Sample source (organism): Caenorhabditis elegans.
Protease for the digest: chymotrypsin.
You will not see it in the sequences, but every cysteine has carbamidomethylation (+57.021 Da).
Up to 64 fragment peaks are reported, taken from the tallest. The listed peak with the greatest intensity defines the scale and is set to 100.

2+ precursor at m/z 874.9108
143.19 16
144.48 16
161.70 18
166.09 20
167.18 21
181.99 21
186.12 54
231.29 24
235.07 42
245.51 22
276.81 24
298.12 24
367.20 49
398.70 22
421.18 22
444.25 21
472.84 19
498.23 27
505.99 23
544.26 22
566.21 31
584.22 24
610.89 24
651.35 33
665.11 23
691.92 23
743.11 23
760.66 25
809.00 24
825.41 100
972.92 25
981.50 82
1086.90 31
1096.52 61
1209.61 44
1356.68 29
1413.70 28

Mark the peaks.
825.41 is y9, 981.50 is y11, 1096.52 is y12, 186.12 is int(GK), 367.20 is y3, 1209.61 is y13, 235.07 is b2, 651.35 is y7, 1356.68 is y14, 1413.70 is y15

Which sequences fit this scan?
1. M[+15.9949]STGFLDGVSSGGGIGKY (prob. 99%)

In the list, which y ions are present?
y3, y7, y9, y11, y12, y13, y14 and y15.

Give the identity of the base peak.
m/z 825.41 represents y9, namely the last 9 residues (SSGGGIGKY), charge 1+.

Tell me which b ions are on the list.
b2.